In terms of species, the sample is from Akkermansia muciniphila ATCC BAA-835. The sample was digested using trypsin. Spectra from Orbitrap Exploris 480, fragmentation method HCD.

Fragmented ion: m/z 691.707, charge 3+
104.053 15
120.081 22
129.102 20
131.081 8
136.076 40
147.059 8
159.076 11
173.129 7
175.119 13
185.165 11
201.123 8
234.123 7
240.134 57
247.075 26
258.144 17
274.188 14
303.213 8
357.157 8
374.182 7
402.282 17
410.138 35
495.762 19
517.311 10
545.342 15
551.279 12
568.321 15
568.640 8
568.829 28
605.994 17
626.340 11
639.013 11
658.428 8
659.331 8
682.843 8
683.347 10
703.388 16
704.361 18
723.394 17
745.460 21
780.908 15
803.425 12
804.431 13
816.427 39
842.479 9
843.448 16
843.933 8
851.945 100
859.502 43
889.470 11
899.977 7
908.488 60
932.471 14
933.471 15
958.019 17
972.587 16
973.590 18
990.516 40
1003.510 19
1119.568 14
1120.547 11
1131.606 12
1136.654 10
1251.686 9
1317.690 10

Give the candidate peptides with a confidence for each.
- GTVIAADKWKNWWDKVR, 99%

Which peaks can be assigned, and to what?
a2+	131.081
b2+	159.076
TV-CO internal	173.129
y1+	175.119
TV internal	201.123
b3-H2O+	240.134
b3+	258.144
y2+	274.188
y3+	402.282
y4+	517.311
y14+++	605.994
y15+++	639.013
y5+	703.388
y10++	723.394
y11++	780.908
y12++	816.427
y13++	851.945
y6+	889.470
y14-NH3++	899.977
y14++	908.488
y15++	958.019
y7+	1003.510
y8+	1131.606
y9+	1317.690